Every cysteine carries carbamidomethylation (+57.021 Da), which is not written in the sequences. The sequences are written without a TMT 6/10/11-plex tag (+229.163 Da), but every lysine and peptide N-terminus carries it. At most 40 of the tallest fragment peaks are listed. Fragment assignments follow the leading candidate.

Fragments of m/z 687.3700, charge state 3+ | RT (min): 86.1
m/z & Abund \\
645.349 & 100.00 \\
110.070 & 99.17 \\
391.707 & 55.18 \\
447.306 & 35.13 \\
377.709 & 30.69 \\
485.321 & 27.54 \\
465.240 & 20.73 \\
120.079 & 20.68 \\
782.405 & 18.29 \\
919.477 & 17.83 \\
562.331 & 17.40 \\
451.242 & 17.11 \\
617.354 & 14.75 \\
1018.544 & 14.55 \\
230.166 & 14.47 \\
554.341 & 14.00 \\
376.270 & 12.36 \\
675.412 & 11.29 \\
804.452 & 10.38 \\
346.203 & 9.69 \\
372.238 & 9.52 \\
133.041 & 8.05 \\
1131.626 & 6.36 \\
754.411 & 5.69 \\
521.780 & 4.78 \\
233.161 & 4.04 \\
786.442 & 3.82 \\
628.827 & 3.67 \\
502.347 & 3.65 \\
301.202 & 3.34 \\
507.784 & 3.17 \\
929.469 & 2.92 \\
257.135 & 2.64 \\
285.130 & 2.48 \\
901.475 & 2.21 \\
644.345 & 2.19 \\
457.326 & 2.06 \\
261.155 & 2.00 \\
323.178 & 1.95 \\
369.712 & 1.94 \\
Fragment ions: 376.270 = y1, 447.306 = y2, 562.331 = y3, 675.412 = y4, 804.452 = y5, 919.477 = y6, 1018.544 = y7, 1131.626 = y8, 301.202 = b1, 372.238 = b2, 485.321 = b3, 645.349 = b4, 782.405 = b5, 391.707 = b5^2, 929.469 = b6, 465.240 = b6^2, 521.780 = b7^2, 628.827 = b9^2, 786.442 = y5-H2O, 901.475 = y6-H2O, 451.242 = y6-H2O^2, 457.326 = a3, 617.354 = a4, 754.411 = a5, 233.161 = int(FI-CO), 257.135 = int(HF-CO), 261.155 = int(FI), 285.130 = int(HF), 110.070 = imm(H), 120.079 = imm(F), 133.041 = imm(C(cam)), 230.166 = whole tag
Possible sequences:
- AALCHFIVDELN[+0.9840]AK: confident, 99%
Monoisotopic mass: 2059.1178 Da; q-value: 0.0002; From protein: Beta-soluble NSF attachment protein (Napb, P28663); Location: 209-222; Organism: Mus musculus; Measured neutral mass: 2059.088 Da

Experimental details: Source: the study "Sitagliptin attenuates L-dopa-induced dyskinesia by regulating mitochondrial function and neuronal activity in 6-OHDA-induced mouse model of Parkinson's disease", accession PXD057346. This sample is of Mus musculus origin. Recorded for this sample: run type: fraction series; material: striatum; mixed conditions: vehicle + L-dopa and sitagliptin + L-dopa; fraction: fraction 03. The digesting enzyme was trypsin. Measured on Orbitrap Exploris 240 (HCD).